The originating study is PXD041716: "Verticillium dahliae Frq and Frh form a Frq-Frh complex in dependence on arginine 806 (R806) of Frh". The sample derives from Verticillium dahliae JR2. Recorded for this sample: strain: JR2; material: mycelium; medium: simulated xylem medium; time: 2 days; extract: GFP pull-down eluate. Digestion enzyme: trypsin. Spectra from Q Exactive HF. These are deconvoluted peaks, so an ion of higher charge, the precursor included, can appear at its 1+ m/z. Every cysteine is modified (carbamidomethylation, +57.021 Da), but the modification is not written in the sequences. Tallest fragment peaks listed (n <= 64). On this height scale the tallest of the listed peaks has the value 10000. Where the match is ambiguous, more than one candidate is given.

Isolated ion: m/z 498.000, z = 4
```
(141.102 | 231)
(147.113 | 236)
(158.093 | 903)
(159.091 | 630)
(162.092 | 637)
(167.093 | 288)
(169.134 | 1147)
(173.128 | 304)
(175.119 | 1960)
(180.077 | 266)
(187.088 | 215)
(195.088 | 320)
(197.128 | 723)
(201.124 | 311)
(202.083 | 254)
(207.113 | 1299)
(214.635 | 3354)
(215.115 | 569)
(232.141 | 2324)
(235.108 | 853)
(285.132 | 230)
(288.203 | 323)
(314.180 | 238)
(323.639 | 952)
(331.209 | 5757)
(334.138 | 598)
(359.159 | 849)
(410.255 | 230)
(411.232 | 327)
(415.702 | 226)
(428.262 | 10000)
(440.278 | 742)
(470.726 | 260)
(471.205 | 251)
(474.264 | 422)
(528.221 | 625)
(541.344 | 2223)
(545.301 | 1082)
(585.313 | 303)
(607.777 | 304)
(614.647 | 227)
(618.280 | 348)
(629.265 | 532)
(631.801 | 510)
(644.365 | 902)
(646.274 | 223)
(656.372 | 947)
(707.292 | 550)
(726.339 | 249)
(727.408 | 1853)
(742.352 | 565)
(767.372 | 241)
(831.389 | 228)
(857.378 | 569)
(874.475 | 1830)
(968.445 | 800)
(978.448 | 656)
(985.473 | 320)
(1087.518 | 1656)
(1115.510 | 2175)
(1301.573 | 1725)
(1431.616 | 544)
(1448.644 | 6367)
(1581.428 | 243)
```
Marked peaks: 175.119: y1 +R | 232.141: y2 +G | 331.209: y3 +V | 428.262: y4 +P | 214.635: y4++ | 541.344: y5 +L | 656.372: y6 +D | 727.408: y7 +A | 874.475: y8 +F | 585.313: y11++ +TGH | 614.647: y17+++ | 235.108: b2 +FS | 707.292: b6 | 978.448: b9 +LTG | 1115.510: b10 +H | 631.801: b11++ +F | 1448.644: b13 +AD | 158.093: y1-NH3 | 215.115: y2-NH3 | 314.180: y3-NH3 | 411.232: y4-NH3 | 1431.616: b13-NH3 | 207.113: a2 | 1087.518: a10 | 167.093: internal GH-CO | 169.134: internal PV-CO | 195.088: internal GH | 197.128: internal PV | 202.083: internal SN | 334.138: internal FAD | 359.159: internal DKD
Candidates:
* FSNDKDLTGHFADLPVGR	0.99
Molecular formula: C88H133N25O28
Calculated mass: 1987.9752 Da
Backbone bonds with an ion: 13 of 17